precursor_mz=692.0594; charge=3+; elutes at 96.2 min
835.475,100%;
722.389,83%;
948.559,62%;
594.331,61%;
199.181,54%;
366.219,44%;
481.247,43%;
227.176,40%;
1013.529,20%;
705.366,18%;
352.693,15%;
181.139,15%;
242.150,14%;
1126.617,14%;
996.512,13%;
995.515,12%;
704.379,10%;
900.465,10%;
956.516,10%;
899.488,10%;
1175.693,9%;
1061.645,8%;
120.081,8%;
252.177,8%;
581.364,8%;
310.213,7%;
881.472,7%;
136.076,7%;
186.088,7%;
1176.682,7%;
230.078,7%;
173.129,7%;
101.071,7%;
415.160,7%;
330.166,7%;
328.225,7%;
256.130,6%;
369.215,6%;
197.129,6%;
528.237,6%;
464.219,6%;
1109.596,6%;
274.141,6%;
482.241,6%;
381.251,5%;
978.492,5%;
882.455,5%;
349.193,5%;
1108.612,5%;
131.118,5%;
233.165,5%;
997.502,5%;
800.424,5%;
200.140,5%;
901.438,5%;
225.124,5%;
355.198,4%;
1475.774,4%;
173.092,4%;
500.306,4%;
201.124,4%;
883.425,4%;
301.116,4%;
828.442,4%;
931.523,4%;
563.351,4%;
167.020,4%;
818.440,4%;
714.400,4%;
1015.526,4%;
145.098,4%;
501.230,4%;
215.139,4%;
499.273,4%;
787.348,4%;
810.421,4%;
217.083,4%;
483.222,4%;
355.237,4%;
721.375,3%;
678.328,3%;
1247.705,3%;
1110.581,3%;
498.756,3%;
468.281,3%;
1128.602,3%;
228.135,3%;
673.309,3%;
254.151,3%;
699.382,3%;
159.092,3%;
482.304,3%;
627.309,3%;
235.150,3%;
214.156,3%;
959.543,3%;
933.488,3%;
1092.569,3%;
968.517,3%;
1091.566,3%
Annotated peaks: 181.139 y1 | 252.177 y2 | 366.219 y3 | 481.247 y4 | 594.331 y5 | 722.389 y6 | 835.475 y7 | 948.559 y8 | 1061.645 y9 | 1175.693 y10 | 227.176 b2 | 328.225 b3 | 500.306 b5 | 714.400 b7 | 828.442 b8 | 899.488 b9 | 1013.529 b10 | 1126.617 b11 | 235.150 y2-17 | 349.193 y3-17 | 464.219 y4-17 | 704.379 y6-18 | 705.366 y6-17 | 352.693 y6-18(2+) | 818.440 y7-17 | 931.523 y8-17 | 310.213 b3-18 | 381.251 b4-18 | 581.364 b6-18 | 881.472 b9-18 | 882.455 b9-17 | 995.515 b10-18 | 1108.612 b11-18 | 1109.596 b11-17 | 199.181 a2 | 145.098 internal-TA-28 | 173.092 internal-TA | 173.129 internal-TV-28 | 186.088 internal-NA | 197.129 internal-LT-18 | 200.140 internal-NI-28 | 201.124 internal-TV | 214.156 internal-LQ-28 | 215.139 internal-LT | 228.135 internal-NI | 230.078 internal-DN | 242.150 internal-LQ | 256.130 internal-TAT-18 | 274.141 internal-TAT | 301.116 internal-DNA | 355.237 internal-LLQ | 415.160 internal-DNAN | 101.071 imm(Q) | 996.512 b10-18+i
Peptide candidates: {"ILTATVDNANILLQIDNAR(+6)": 0.99}
PTMs: a heavy SILAC label on R19; Formula: C83[13C]6H154N26O30; Calculated mass: 2073.1525 Da; Mass error: +1.8 ppm; Matched intensity: 80%; Backbone bonds with an ion: 15 of 18; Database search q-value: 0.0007; From protein: Keratin, type I cytoskeletal 17 (KRT17, Q04695); Measured neutral mass: 2073.156 Da; Order not shown by the fragments: A4-T5, V6-D7

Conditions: The sample derives from Homo sapiens. Gastric cancer cell lysates mixed with a heavy SILAC-labelled reference proteome, digested, peptides fractionated, and fractions analysed by LC-MS/MS on a Q Exactive. Experimental condition: strain: SNU-1; material: cells; health: stomach cancer; fraction: fraction 7. The proteins had been digested by trypsin. Peptides were fragmented with HCD and the spectra were recorded on Q Exactive.